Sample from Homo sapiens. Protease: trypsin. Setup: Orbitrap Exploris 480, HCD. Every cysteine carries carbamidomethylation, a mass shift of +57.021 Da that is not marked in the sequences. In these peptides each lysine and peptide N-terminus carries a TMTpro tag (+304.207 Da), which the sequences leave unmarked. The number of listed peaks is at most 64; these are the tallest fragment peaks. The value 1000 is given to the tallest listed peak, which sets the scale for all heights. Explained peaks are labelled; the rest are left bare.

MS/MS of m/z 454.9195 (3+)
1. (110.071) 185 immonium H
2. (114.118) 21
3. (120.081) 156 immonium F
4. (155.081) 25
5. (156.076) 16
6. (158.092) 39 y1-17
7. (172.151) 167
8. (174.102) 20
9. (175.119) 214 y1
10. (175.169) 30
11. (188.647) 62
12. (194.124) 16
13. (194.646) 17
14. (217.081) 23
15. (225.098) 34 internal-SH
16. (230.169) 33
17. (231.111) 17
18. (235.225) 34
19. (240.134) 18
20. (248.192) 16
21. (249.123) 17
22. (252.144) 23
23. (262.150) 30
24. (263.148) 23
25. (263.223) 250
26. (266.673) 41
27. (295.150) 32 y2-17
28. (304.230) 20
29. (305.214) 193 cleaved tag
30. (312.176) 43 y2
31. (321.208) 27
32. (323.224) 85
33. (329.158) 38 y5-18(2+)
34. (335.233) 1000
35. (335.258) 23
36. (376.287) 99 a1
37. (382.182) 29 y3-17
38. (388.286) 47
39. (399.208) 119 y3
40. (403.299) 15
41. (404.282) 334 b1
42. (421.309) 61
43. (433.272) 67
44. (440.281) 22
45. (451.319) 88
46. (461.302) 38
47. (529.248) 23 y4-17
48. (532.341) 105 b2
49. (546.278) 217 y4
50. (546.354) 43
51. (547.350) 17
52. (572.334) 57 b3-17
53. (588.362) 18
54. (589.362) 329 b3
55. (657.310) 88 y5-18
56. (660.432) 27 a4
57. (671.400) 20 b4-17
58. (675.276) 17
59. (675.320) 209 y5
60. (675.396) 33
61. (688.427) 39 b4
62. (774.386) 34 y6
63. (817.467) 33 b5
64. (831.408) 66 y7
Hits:
1) VQGVEFSHR 99%
Molecular formula: C54[13C]7H96N16[15N]2O17
Calculated mass: 1361.7376 Da
Precursor mass error: -0.7 ppm
Source protein: Apolipoprotein B-100 (APOB, P04114)
Protein positions: 1859-1867
Organism: Homo sapiens
Precursor neutral mass: 1361.737 Da
Residues the ladder does not order: none